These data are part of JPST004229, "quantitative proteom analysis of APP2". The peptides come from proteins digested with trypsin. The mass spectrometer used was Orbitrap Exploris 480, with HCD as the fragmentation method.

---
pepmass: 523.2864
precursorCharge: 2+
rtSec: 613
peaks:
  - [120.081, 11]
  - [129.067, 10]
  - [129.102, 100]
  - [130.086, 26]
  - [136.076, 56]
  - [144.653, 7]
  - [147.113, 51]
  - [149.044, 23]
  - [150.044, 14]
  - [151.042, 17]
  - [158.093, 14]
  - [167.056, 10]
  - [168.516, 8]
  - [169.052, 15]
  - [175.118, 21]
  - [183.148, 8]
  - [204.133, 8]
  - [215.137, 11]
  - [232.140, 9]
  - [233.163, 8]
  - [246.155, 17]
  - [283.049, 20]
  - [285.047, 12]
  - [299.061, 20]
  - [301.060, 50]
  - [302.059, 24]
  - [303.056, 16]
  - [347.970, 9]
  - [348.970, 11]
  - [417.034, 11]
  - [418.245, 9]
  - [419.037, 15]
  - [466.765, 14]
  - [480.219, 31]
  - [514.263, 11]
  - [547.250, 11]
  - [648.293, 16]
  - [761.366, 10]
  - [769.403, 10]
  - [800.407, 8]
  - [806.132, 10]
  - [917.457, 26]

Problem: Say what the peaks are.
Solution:
158.093: y(1)-NH3
175.118: y(1)
246.155: y(2)
547.250: y(5)
648.293: y(6)
761.366: y(7)
800.407: b(8)
917.457: y(9)

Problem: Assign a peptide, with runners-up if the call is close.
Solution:
1) KGVLTGEDAR (prob. 0.99)

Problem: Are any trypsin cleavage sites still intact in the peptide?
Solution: After K1; 1 in total.

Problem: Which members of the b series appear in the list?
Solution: b8.

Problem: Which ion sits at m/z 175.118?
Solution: What appears at m/z 175.118 is y(1), namely the last residue (R), charge 1+.